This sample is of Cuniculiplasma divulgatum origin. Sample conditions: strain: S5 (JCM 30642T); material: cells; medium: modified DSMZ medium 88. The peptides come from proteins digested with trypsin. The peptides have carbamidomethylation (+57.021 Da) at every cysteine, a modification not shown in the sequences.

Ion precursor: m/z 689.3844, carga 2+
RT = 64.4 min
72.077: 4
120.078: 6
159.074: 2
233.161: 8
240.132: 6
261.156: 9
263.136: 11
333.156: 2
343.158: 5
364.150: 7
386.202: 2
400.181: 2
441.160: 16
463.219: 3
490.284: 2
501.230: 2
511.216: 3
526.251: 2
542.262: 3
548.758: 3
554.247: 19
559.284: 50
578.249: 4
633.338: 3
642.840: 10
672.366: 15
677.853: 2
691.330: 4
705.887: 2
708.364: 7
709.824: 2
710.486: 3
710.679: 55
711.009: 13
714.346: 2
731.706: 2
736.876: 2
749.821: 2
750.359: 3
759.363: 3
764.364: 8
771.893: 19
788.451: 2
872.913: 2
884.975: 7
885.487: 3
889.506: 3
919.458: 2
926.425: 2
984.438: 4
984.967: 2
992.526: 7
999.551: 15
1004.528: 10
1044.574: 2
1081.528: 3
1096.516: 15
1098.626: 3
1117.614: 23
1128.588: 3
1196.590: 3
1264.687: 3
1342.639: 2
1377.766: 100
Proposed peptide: LFLDTANLTEIK (probable, 90%)
PTMs: none; Chemical formula: C63H104N14O20; Share of listed intensity explained: 30%; Bonds covered: 6 of 11; Observed mass: 1376.754 Da
Annotation: 233.161 a2, 261.156 b2, 490.284 y4, 788.451 y7, 889.506 y8, 1004.528 y9, 1117.614 y10, 1264.687 y11, 1377.766 parent